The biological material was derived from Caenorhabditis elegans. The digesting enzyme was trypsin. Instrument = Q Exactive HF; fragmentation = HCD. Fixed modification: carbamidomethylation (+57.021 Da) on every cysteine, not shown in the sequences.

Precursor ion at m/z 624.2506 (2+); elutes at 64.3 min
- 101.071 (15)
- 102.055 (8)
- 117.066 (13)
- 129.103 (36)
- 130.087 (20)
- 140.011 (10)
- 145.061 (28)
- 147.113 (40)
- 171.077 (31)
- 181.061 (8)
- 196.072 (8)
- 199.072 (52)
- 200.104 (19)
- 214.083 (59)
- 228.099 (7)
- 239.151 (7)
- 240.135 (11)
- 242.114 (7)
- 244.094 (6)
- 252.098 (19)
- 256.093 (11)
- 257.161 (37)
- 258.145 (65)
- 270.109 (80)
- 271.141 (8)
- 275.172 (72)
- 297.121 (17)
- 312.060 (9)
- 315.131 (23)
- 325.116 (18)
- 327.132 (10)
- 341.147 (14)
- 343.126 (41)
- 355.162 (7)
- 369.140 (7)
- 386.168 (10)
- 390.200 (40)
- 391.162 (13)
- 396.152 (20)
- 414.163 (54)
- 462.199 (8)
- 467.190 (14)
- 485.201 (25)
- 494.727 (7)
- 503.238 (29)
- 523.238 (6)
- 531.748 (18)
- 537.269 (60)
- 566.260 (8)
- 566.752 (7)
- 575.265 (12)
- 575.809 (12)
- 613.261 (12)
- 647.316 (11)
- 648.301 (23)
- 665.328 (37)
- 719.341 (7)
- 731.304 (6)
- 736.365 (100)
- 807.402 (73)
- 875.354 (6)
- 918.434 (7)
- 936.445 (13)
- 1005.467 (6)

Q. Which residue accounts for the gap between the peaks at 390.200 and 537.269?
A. The observed gap, 147.069, agrees with the residue mass of phenylalanine (F), 147.068.

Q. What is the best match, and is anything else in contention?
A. SGS(ph)EAAQFDQK
P(correct): 99%

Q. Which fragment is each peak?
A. 736.365: y6 | 807.402: y7 | 275.172: y2 | 258.145: y2-NH3 | 537.269: y4 | 214.083: b3-H3PO4 | 414.163: b5-H3PO4 | 343.126: b4-H3PO4 | 390.200: y3 | 147.113: y1 | 665.328: y5 | 257.161: y2-H2O | 129.103: y1-H2O | 503.238: y9-H3PO4(2+) | 145.061: b2 | 485.201: b6-H3PO4 | 648.301: y5-NH3 | 130.087: y1-NH3 | 200.104: int AQ | 531.748: y10-H3PO4(2+) | 101.071: immonium Q | 391.162: int QFD | 117.066: a2 | 936.445: y8 | 575.265: p-H3PO4(2+) | 613.261: b7-H3PO4 | 647.316: y5-H2O | 312.060: b3 | 271.141: int AAQ | 462.199: int AQFD | 102.055: immonium E | 918.434: y8-H2O | 719.341: y6-NH3 | 244.094: int DQ | 875.354: b9-H3PO4 | 1005.467: y9-H3PO4

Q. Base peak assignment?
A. The m/z 736.365 peak is y6, meaning the last 6 residues (AQFDQK), charge 1+.